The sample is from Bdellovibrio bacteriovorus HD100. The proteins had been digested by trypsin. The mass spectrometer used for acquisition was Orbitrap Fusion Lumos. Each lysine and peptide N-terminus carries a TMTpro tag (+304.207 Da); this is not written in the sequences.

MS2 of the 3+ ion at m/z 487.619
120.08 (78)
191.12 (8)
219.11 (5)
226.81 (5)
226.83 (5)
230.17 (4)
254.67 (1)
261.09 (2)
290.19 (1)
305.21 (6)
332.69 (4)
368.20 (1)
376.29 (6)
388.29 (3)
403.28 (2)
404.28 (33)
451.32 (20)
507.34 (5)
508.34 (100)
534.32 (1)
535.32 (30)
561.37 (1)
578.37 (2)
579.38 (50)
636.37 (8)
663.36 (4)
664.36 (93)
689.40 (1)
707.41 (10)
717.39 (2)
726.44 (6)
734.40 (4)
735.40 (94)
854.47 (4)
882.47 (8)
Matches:
1. VMEAFAGK: 0.99
Mods: only the fixed ones; Formula: C54[13C]14H111N11[15N]4O17S; Calculated monoisotopic mass: 1459.8354 Da; Intensity explained: 93%; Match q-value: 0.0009; Protein's organism: Bdellovibrio bacteriovorus; Stretches of unproven order: none
Fragment assignments:
y1	451.32
y2	508.34
y2²⁺	254.67
y3	579.38
y3²⁺	290.19
y4	726.44
b1	404.28
b2	535.32
b3	664.36
b4	735.40
b5	882.47
y3-H2O	561.37
b4-H2O	717.39
a1	376.29
a3	636.37
a4	707.41
a5	854.47
int AF-CO	191.12
int AF	219.11
int ME	261.09
F immonium	120.08
intact tag	305.21